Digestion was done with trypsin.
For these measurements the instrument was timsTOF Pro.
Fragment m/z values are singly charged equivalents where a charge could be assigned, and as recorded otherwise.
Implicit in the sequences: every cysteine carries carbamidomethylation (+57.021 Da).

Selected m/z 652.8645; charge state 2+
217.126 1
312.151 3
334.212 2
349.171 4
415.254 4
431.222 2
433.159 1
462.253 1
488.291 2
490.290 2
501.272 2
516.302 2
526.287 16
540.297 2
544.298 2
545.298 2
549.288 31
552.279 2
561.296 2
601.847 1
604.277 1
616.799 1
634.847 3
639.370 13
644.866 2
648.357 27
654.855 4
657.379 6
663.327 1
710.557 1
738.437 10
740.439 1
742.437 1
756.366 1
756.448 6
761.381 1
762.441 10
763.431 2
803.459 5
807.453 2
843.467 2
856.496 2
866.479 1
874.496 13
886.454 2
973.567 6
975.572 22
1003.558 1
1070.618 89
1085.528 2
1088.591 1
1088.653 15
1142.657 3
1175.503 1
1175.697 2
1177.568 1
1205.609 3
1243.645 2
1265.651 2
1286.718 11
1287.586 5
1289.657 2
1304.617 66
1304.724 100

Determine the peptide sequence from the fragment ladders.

Precursor m/z 652.8645 at 2+ works out to 1303.714 Da neutral mass.

y series, reading in from the C-terminus, initial value water plus a proton (19.018):
y ion 349.171: +330.153 = a gap (residues unknown)
y ion 462.253: +113.082 = L/I
y ion 549.288: +87.035 = S
y ion 648.357: +99.069 = V
y ion 975.572: +327.215 = a gap (residues unknown)
y ion 1088.653: +113.081 = L/I
y ion 1175.697: +87.044 = S
From the last y ion up to MH+: 129.02 = E

Here is the b series, read from the N-terminus and starting from a proton (1.007):
b ion 544.298: +543.291 = a gap (residues unknown)
b ion 657.379: +113.081 = L/I
b ion 756.448: +99.069 = V

Across the two ladders, b 544.298 to the complement of y 975.572: 214.14 = a gap, perhaps L/I + T

So far the sequence reads ESL(214.14 Da)LVSL(330.153 Da), with masses in place of the unread parts. L = Leu or Ile.

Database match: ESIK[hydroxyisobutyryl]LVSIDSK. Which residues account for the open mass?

Gap 214.14 -> K[hydroxyisobutyryl] (214.132)
Gap 330.153 -> DSK (330.154)
The peptide's calculated mass is 1303.723 Da.

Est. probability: 0.90
Peak assignments: 349.17 (y3), 462.25 (y4), 549.29 (y5), 648.36 (y6), 975.57 (y8), 488.29 (y8^2+), 1088.65 (y9), 1175.70 (y10), 544.30 (b4), 657.38 (b5), 756.45 (b6), 312.15 (b3-H2O), 526.29 (b4-H2O), 639.37 (b5-H2O), 738.44 (b6-H2O), 516.30 (a4), 1304.72 (precursor), 415.25 (internal SIK[hydroxyisobutyryl])